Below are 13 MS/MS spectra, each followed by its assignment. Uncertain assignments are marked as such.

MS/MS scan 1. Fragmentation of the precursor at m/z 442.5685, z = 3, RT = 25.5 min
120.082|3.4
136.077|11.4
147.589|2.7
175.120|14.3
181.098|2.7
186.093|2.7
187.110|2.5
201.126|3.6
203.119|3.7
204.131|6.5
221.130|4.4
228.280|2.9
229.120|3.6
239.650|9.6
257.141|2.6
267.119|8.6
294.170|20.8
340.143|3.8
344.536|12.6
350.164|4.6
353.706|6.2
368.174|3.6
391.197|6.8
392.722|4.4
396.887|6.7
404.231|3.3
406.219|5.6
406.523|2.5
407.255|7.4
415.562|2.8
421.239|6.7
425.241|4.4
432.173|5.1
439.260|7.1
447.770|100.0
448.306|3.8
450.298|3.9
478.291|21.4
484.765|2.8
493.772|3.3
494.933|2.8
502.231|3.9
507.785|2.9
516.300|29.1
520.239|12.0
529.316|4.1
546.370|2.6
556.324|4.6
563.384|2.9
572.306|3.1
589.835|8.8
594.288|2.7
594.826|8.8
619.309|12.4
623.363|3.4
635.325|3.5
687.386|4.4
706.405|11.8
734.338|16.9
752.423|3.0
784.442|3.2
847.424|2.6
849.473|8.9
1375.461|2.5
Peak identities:
m/z 175.120: y1 +R
m/z 391.197: y3 +TD
m/z 520.239: y4 +E
m/z 619.309: y5 +V
m/z 734.338: y6 +D
m/z 847.424: y7 +I
m/z 294.170: b2 +RH
m/z 147.589: b2^2
m/z 407.255: b3 +I
m/z 204.131: b3^2
m/z 478.291: b4 +A
m/z 239.650: b4^2
m/z 706.405: b6 +ID
m/z 353.706: b6^2
m/z 502.231: y4-H2O
m/z 450.298: a4
ID: RHIAIDVETDR with an M+1 precursor (confidence 90%)
Order not fixed by the main ion series: R1-H2, T9-D10

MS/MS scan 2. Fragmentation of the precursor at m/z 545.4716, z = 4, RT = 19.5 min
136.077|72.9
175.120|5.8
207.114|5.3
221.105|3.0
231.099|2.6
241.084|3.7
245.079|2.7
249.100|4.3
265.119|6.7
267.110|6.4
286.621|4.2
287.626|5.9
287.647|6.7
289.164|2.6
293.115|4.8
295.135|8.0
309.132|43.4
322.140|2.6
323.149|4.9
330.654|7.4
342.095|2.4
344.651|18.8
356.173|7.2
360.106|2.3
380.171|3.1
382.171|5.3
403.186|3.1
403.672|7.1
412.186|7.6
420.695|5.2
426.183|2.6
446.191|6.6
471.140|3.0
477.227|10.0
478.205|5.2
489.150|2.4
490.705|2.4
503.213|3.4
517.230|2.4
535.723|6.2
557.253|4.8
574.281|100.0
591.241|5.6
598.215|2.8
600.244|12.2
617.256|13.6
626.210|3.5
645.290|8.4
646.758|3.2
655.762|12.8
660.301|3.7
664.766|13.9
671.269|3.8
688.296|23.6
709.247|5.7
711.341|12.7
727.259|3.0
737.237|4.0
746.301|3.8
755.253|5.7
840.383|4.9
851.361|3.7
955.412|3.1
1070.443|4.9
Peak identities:
m/z 175.120: y1 +R
m/z 289.164: y2 +N
m/z 477.227: y4 +GM
m/z 574.281: y5 +P
m/z 287.647: y5^2
m/z 711.341: y6 +H
m/z 356.173: y6^2
m/z 840.383: y7 +E
m/z 420.695: y7^2
m/z 955.412: y8 +D
m/z 478.205: y8^2
m/z 1070.443: y9 +D
m/z 535.723: y9^2
m/z 600.244: y10^2 +E
m/z 664.766: y11^2 +E
m/z 746.301: y12^2 +Y
m/z 309.132: b3 +[Carbamyl]-GAH
m/z 446.191: b4 +H
m/z 503.213: b5 +G
m/z 617.256: b6 +N
m/z 688.296: b7 +A
m/z 344.651: b7^2
m/z 851.361: b8 +Y
m/z 426.183: b8^2
m/z 490.705: b9^2 +E
m/z 557.253: y5-NH3
m/z 412.186: y7-NH3^2
m/z 591.241: y10-H2O^2
m/z 655.762: y11-H2O^2
m/z 671.269: b7-NH3
m/z 660.301: a7
m/z 245.079: ED internal
m/z 249.100: EH-H2O internal
m/z 265.119: YE-CO internal
m/z 267.110: EH internal
m/z 293.115: YE internal
m/z 342.095: EDD-H2O internal
m/z 360.106: EDD internal
m/z 380.171: HGNA internal
m/z 403.186: AHHG internal
m/z 489.150: EEDD internal
m/z 136.077: imm(Y)
ID: [Carbamyl]-GAHHGNAYEEDDEHPGMNR (confidence 90%)
Precursor error: +0.2 ppm
Order not fixed by the main ion series: G1-H3, G16-M17

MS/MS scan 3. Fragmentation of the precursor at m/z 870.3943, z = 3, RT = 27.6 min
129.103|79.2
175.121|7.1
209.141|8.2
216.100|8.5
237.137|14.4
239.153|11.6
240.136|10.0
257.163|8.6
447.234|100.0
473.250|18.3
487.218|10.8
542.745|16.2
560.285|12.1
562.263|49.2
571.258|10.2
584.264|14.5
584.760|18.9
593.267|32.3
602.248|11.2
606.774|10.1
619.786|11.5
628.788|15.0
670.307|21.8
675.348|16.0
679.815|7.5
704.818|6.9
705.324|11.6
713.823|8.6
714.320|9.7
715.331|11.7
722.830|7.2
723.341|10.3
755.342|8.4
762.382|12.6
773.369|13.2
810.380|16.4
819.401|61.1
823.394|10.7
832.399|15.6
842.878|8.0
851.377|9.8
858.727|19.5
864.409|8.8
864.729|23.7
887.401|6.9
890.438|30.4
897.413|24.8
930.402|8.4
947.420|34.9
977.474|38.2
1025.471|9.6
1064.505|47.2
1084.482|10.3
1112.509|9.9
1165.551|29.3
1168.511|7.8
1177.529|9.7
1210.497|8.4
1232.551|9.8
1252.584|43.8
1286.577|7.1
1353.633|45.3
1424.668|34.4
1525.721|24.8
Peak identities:
m/z 175.121: y1 +R
m/z 447.234: y4 +GNT
m/z 562.263: y5 +N[Deamidated]
m/z 675.348: y6 +L
m/z 762.382: y7 +S
m/z 819.401: y8 +G
m/z 890.438: y9 +A
m/z 977.474: y10 +S
m/z 1064.505: y11 +S
m/z 1165.551: y12 +T
m/z 1252.584: y13 +S
m/z 1353.633: y14 +T
m/z 1424.668: y15 +A
m/z 1525.721: y16 +T
m/z 897.413: y18^2 +MH
m/z 257.163: b2 +KQ
m/z 487.218: b4 +DD
m/z 602.248: b5 +D
m/z 715.331: b6 +I
m/z 947.420: b8 +TM
m/z 1084.482: b9 +H
m/z 542.745: b9^2
m/z 593.267: b10^2 +T
m/z 628.788: b11^2 +A
m/z 722.830: b13^2 +TS
m/z 1232.551: y24-NH3^2
m/z 239.153: b2-H2O
m/z 240.136: b2-NH3
m/z 930.402: b8-NH3
m/z 1168.511: b10-NH3
m/z 584.264: b10-H2O^2
m/z 584.760: b10-NH3^2
m/z 619.786: b11-H2O^2
m/z 670.307: b12-H2O^2
m/z 713.823: b13-H2O^2
m/z 714.320: b13-NH3^2
m/z 851.377: b16-H2O^2
m/z 864.729: precursor-NH3^3
m/z 216.100: NT internal
ID: KQDDDITMHTATSTSSAGSLN[Deamidated]GNTR (confidence 99%)
Precursor error: -2.3 ppm
Order not fixed by the main ion series: K1-Q2, G22-T24

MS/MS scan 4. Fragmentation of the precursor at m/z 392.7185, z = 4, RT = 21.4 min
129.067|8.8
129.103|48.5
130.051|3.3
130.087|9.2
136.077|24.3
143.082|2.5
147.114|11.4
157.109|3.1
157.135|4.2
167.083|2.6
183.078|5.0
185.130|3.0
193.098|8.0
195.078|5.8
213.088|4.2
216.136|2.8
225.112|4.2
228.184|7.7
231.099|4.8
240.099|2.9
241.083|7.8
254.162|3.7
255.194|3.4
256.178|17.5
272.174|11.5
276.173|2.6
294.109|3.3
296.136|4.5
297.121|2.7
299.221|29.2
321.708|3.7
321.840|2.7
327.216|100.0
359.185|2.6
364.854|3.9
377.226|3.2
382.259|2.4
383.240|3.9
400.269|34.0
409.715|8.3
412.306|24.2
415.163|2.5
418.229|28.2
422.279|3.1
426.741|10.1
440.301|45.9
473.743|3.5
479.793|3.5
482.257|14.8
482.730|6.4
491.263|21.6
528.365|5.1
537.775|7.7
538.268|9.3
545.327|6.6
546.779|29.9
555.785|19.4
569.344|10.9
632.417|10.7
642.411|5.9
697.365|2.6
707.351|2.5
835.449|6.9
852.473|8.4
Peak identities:
m/z 147.114: y1 +K
m/z 422.279: y3 +FK
m/z 632.417: y5 +PI
m/z 545.327: y10^2
m/z 129.103: y1-H2O
m/z 130.087: y1-NH3
m/z 479.793: y8-NH3^2
m/z 240.099: b2-NH3
m/z 296.136: b3-H2O
m/z 297.121: b3-NH3
m/z 136.077: imm(Y)
ID: QQGYGGQSKPIFKK with an M+2 precursor (confidence 50%)

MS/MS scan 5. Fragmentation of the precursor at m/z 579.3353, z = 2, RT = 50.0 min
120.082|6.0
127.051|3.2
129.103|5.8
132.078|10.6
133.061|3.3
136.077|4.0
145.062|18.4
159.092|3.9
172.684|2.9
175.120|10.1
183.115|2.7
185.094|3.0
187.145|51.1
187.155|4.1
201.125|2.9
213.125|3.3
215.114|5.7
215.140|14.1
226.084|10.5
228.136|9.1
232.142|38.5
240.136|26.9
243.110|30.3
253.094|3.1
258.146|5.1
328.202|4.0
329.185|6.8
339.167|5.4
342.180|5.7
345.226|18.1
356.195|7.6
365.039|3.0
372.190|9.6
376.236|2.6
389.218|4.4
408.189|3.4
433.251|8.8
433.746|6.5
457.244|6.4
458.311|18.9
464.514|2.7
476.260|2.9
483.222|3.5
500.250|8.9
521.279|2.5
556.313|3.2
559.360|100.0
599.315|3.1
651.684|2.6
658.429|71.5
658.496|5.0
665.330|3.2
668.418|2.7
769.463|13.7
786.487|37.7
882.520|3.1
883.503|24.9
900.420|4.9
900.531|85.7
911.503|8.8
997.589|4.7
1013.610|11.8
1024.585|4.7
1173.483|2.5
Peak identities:
m/z 175.120: y1 +R
m/z 232.142: y2 +G
m/z 345.226: y3 +L
m/z 458.311: y4 +L
m/z 559.360: y5 +T
m/z 658.429: y6 +V
m/z 786.487: y7 +Q
m/z 900.531: y8 +N
m/z 1013.610: y9 +I
m/z 145.062: b1 +[Carbamyl]-T
m/z 258.146: b2 +I
m/z 372.190: b3 +N
m/z 500.250: b4 +Q
m/z 599.315: b5 +V
m/z 215.114: y2-NH3
m/z 328.202: y3-NH3
m/z 769.463: y7-NH3
m/z 882.520: y8-H2O
m/z 883.503: y8-NH3
m/z 240.136: b2-H2O
m/z 483.222: b4-NH3
m/z 183.115: VT-H2O internal
m/z 187.145: TL-CO internal
m/z 201.125: VT internal
m/z 215.140: TL internal
m/z 228.136: IN internal
m/z 243.110: NQ internal
m/z 329.185: QVT internal
m/z 342.180: NQV internal
m/z 356.195: INQ internal
ID: [Carbamyl]-TINQVTLLGR (confidence 90%)
Precursor error: -0.3 ppm
Order not fixed by the main ion series: none

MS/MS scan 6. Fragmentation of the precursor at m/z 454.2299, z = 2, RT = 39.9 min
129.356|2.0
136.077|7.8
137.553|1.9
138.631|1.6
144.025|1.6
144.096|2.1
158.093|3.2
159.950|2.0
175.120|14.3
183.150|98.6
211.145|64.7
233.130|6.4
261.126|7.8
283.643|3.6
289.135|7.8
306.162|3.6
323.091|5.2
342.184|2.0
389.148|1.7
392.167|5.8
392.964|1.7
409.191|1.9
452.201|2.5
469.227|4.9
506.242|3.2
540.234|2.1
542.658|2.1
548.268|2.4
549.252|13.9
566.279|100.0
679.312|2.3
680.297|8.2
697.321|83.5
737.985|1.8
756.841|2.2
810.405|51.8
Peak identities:
m/z 175.120: y1 +R
m/z 306.162: y2 +M
m/z 469.227: y3 +Y
m/z 566.279: y4 +P
m/z 283.643: y4^2
m/z 697.321: y5 +M
m/z 810.405: y6 +L
m/z 211.145: b2 +PL
m/z 342.184: b3 +M
m/z 158.093: y1-NH3
m/z 289.135: y2-NH3
m/z 452.201: y3-NH3
m/z 548.268: y4-H2O
m/z 549.252: y4-NH3
m/z 680.297: y5-NH3
m/z 183.150: a2
m/z 233.130: PY-CO internal
m/z 261.126: PY internal
m/z 392.167: MPY internal
m/z 136.077: imm(Y)
ID: PLMPYMR (confidence 99%)
Precursor error: -0.4 ppm
Order not fixed by the main ion series: none

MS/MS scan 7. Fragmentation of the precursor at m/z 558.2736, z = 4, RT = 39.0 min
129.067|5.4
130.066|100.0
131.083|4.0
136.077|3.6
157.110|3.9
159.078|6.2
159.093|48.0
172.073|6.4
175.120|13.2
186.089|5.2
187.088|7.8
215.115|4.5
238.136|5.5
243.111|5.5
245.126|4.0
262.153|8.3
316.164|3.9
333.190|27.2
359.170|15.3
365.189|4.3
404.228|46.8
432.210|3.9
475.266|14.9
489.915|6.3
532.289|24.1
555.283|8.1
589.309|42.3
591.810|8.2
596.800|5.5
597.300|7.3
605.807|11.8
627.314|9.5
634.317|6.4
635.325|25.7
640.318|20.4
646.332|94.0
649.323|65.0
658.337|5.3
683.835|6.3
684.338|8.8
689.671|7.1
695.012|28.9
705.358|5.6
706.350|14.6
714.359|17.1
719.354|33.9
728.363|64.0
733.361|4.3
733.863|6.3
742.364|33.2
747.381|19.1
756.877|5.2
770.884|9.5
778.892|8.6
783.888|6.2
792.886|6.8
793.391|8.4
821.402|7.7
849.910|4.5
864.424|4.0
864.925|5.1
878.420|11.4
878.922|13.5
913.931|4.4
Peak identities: none
ID: unidentified

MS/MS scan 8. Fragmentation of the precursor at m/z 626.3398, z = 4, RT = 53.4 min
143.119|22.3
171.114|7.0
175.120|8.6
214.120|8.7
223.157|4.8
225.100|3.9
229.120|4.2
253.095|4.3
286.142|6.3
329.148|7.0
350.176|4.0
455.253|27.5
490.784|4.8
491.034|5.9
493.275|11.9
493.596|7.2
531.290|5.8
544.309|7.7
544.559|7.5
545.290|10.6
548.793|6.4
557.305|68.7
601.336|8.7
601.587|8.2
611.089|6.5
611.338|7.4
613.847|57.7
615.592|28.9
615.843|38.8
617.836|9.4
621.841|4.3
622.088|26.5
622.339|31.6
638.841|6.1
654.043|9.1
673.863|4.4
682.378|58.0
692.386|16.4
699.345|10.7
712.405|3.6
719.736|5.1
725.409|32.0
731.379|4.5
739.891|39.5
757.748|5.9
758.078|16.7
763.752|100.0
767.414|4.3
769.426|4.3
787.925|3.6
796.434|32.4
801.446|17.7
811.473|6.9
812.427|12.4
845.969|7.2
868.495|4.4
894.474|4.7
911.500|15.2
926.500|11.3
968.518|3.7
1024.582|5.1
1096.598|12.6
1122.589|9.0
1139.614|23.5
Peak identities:
m/z 175.120: y1 +R
m/z 545.290: y4 +PC[Carbamidomethyl]L
m/z 493.275: y8^2
m/z 557.305: y9^2 +Q
m/z 613.847: y10^2 +I
m/z 682.378: y11^2 +H
m/z 455.253: y11^3
m/z 739.891: y12^2 +D
m/z 493.596: y12^3
m/z 796.434: y13^2 +I
m/z 531.290: y13^3
m/z 845.969: y14^2 +V
m/z 654.043: y16^3 +RL
m/z 692.386: y17^3 +D
m/z 725.409: y18^3 +V
m/z 544.309: y18^4
m/z 763.752: y19^3 +D
m/z 801.446: y20^3 +L
m/z 601.336: y20^4
m/z 214.120: b2 +[Carbamyl]-GL
m/z 329.148: b3 +D
m/z 699.345: b6 +VDR
m/z 350.176: b6^2
m/z 812.427: b7 +L
m/z 911.500: b8 +V
m/z 1024.582: b9 +I
m/z 1139.614: b10 +D
m/z 638.841: b11^2 +H
m/z 968.518: y8-NH3
m/z 548.793: y9-NH3^2
m/z 673.863: y11-NH3^2
m/z 731.379: y12-NH3^2
m/z 787.925: y13-NH3^2
m/z 894.474: b8-NH3
m/z 1122.589: b10-NH3
m/z 621.841: precursor-H2O^4
m/z 622.088: precursor-NH3^4
m/z 225.100: DH-CO internal
m/z 229.120: LD internal
m/z 253.095: DH internal
m/z 544.559: y18^4+i
m/z 601.587: y20^4+i
m/z 622.339: precursor-NH3^4+i
ID: [Carbamyl]-GLDVDRLVIDHIQVNRAPC[Carbamidomethyl]LR (confidence 35%)

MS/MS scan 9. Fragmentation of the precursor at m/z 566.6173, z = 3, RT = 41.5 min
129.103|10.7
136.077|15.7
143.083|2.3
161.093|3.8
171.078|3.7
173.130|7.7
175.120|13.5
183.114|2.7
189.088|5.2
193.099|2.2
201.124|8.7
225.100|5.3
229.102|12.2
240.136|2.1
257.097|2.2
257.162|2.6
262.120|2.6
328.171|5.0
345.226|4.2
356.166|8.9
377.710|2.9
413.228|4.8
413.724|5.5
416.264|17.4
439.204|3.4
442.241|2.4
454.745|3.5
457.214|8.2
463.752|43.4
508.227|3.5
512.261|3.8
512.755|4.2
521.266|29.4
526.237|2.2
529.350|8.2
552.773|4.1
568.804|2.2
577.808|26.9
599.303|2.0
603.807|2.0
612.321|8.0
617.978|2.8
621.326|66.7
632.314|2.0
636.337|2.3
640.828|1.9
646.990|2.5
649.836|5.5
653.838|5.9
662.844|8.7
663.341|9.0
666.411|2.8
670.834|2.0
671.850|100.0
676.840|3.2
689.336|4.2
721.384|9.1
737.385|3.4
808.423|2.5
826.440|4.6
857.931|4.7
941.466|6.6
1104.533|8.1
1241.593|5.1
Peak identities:
m/z 175.120: y1 +R
m/z 377.710: y7^2
m/z 413.228: y8^2 +A
m/z 463.752: y9^2 +T
m/z 521.266: y10^2 +D
m/z 577.808: y11^2 +L
m/z 621.326: y12^2 +S
m/z 671.850: y13^2 +T
m/z 721.384: y14^2 +V
m/z 257.097: b2 +C[Pyro-carbamidomethyl]L
m/z 356.166: b3 +V
m/z 457.214: b4 +T
m/z 636.337: y6-NH3
m/z 737.385: y7-NH3
m/z 808.423: y8-NH3
m/z 454.745: y9-H2O^2
m/z 512.261: y10-H2O^2
m/z 512.755: y10-NH3^2
m/z 568.804: y11-H2O^2
m/z 612.321: y12-H2O^2
m/z 662.844: y13-H2O^2
m/z 663.341: y13-NH3^2
m/z 439.204: b4-H2O
m/z 526.237: b5-H2O
m/z 229.102: a2
m/z 328.171: a3
m/z 161.093: TS-CO internal
m/z 171.078: TS-H2O internal
m/z 173.130: VT-CO internal
m/z 183.114: VT-H2O internal
m/z 189.088: TS internal
m/z 201.124: VT internal
ID: C[Pyro-carbamidomethyl]LVTSLDTATAGHGRR (confidence 75%)

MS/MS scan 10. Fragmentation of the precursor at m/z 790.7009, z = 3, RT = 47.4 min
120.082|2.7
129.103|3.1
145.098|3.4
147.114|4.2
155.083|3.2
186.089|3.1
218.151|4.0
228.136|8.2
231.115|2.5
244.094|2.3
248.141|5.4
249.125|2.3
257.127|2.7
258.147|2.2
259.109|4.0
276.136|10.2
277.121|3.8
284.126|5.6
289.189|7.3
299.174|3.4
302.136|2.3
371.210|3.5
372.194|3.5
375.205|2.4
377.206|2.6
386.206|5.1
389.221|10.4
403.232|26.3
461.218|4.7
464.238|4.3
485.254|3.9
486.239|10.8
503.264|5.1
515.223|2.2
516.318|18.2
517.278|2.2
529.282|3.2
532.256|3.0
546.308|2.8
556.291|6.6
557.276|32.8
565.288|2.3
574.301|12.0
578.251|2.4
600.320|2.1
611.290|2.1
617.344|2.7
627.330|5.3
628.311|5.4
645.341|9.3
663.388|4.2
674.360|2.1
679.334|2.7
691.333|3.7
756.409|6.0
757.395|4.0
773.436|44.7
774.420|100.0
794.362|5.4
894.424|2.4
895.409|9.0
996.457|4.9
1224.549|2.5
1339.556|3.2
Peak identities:
m/z 147.114: y1 +K
m/z 377.206: y3 +TE
m/z 464.238: y4 +S
m/z 565.288: y5 +T
m/z 679.334: y6 +N
m/z 794.362: y7 +N[Deamidated]
m/z 895.409: y8 +T
m/z 996.457: y9 +T
m/z 1224.549: y11 +NN
m/z 1339.556: y12 +D
m/z 302.136: b3 +ATE
m/z 578.251: b5 +FE
m/z 691.333: b6 +L
m/z 129.103: y1-H2O
m/z 258.147: y2-H2O
m/z 155.083: b2-H2O
m/z 284.126: b3-H2O
m/z 145.098: a2
m/z 120.082: imm(F)
ID: ATEFELLVQDNNTTN[Deamidated]NTSTEK (confidence 85%); or ATEFELLVQDNNTTNN[Deamidated]TSTEK (confidence 5%)
Same sequence; the site is what is uncertain.
Precursor error: -2.6 ppm
Order not fixed by the main ion series: A1-E3, F4-E5, L7-Q9, T19-E20

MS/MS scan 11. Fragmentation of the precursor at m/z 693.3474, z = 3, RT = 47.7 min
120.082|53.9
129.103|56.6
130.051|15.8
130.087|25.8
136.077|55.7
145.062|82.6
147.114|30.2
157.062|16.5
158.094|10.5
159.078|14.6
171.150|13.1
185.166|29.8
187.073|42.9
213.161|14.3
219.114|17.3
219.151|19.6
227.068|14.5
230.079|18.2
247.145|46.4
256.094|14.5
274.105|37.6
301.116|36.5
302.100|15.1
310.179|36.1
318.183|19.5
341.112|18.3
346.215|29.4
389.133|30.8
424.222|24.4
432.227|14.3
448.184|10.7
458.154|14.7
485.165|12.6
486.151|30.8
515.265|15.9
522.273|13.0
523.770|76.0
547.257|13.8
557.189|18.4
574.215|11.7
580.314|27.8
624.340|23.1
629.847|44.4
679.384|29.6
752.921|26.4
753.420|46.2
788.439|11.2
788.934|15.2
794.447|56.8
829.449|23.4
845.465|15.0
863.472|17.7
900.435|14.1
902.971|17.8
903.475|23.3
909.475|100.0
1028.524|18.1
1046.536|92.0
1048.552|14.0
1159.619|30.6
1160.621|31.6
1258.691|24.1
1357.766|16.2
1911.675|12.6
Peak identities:
m/z 147.114: y1 +K
m/z 310.179: y2 +Y
m/z 424.222: y3 +N
m/z 624.340: y5 +VT
m/z 794.447: y7 +GI
m/z 909.475: y8 +N[Deamidated]
m/z 1046.536: y9 +H
m/z 523.770: y9^2
m/z 1159.619: y10 +I
m/z 580.314: y10^2
m/z 1258.691: y11 +V
m/z 629.847: y11^2
m/z 1357.766: y12 +V
m/z 679.384: y12^2
m/z 752.921: y13^2 +F
m/z 788.439: y14^2 +A
m/z 845.465: y15^2 +N
m/z 902.971: y16^2 +D
m/z 145.062: b2 +SG
m/z 274.105: b3 +E
m/z 389.133: b4 +D
m/z 574.215: b6 +NA
m/z 129.103: y1-H2O
m/z 130.087: y1-NH3
m/z 1028.524: y9-H2O
m/z 256.094: b3-H2O
m/z 485.165: b5-H2O
m/z 486.151: b5-NH3
m/z 557.189: b6-NH3
m/z 159.078: GE-CO internal
m/z 185.166: VI-CO internal
m/z 187.073: GE internal
m/z 213.161: VI internal
m/z 219.114: AF internal
m/z 219.151: FV-CO internal
m/z 230.079: DN internal
m/z 247.145: FV internal
m/z 301.116: DNA internal
m/z 302.100: GED internal
m/z 318.183: AFV internal
m/z 346.215: FVV internal
m/z 432.227: NAFV internal
m/z 448.184: DNAF internal
m/z 120.082: imm(F)
m/z 136.077: imm(Y)
m/z 753.420: y13^2+i
m/z 788.934: y14^2+i
m/z 903.475: y16^2+i
m/z 1160.621: y10+i
ID: SGEDNAFVVIHN[Deamidated]GIVTNYK (confidence 99%)
Precursor error: +4.2 ppm
Order not fixed by the main ion series: S1-G2, G13-I14, V15-T16

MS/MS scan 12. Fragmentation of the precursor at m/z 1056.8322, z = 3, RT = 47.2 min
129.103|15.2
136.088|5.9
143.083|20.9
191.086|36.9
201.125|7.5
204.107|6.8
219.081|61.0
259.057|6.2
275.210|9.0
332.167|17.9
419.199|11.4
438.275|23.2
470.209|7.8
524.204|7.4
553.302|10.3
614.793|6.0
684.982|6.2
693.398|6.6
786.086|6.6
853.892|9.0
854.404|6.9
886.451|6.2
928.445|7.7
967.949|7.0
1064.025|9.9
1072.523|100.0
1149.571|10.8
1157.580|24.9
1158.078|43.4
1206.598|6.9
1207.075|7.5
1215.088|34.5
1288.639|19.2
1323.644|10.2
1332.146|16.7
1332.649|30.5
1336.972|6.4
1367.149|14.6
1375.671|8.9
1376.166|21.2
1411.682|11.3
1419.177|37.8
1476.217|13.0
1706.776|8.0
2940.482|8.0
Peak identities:
m/z 275.210: y2 +KK
m/z 438.275: y3 +Y
m/z 553.302: y4 +D
m/z 1072.523: y20^2
m/z 1157.580: y22^2 +GL
m/z 1215.088: y23^2 +N[Deamidated]
m/z 1288.639: y24^2 +F
m/z 1332.146: y25^2 +S
m/z 1375.671: y26^2 +S
m/z 1419.177: y27^2 +S
m/z 219.081: b2 +SM
m/z 332.167: b3 +I
m/z 419.199: b4 +S
m/z 129.103: y1-H2O
m/z 1367.149: y26-NH3^2
m/z 191.086: a2
m/z 201.125: IS internal
m/z 1158.078: y22^2+i
m/z 1332.649: y25^2+i
m/z 1376.166: y26^2+i
ID: SMISSSFN[Deamidated]GLPLSRPNYGSTGSSATDDYKK (confidence 85%)
Precursor error: +1.0 ppm
Order not fixed by the main ion series: S1-M2, G9-L10, P11-D26

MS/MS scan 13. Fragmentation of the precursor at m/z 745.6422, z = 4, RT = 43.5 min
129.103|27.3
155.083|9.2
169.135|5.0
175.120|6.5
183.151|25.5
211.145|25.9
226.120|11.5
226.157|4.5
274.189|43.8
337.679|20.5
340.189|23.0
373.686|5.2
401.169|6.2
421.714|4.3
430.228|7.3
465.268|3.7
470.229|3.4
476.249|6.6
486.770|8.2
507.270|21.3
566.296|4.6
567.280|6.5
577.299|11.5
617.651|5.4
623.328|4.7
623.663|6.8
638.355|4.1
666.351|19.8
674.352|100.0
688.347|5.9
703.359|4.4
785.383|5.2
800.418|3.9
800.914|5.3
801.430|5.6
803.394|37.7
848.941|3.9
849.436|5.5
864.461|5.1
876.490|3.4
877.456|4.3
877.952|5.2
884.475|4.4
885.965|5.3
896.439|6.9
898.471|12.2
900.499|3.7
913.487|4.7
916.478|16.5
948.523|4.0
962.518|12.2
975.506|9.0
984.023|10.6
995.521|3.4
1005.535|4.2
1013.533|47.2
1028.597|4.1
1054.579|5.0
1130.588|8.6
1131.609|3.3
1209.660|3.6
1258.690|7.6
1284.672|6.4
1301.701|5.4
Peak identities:
m/z 175.120: y1 +R
m/z 274.189: y2 +V
m/z 476.249: y4 +SD
m/z 577.299: y5 +T
m/z 674.352: y6 +P
m/z 337.679: y6^2
m/z 803.394: y7 +E
m/z 916.478: y8 +L
m/z 1013.533: y9 +P
m/z 507.270: y9^2
m/z 1209.660: y11 +PV
m/z 617.651: y16^3
m/z 226.157: b2 +KP
m/z 566.296: b5 +QPD
m/z 703.359: b6 +H
m/z 465.268: b8^2 +IL
m/z 1028.597: b9 +V
m/z 1258.690: b11 +TE
m/z 885.965: b15^2
m/z 623.328: b16^3 +P
m/z 984.023: b17^2 +V
m/z 864.461: b23^3
m/z 785.383: y7-H2O
m/z 898.471: y8-H2O
m/z 995.521: y9-H2O
m/z 1130.588: y20-NH3^2
m/z 877.456: b15-NH3^2
m/z 975.506: b17-NH3^2
m/z 183.151: PL-CO internal
m/z 211.145: PL internal
m/z 226.120: PQ internal
m/z 340.189: PLE internal
m/z 401.169: PTSD internal
m/z 688.347: PQPDHI internal
m/z 623.663: b16^3+i
m/z 877.952: b15-NH3^2+i
ID: KPQPDHILVTEPK[Carbamyl]DEPVPLEPTSDVR (confidence 75%)

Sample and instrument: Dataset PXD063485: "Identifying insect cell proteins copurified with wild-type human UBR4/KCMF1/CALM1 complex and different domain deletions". The sample was sourced from Trichoplusia ni. The sample: strain: High Five cells; material: purified recombinant human UBR4/KCMF1/CALM1 complex with copurified insect proteins; extract: HisTrap affinity and size-exclusion purification. Proteins were cut into peptides with trypsin. The spectra come from Orbitrap Exploris 480, and fragmentation was by HCD.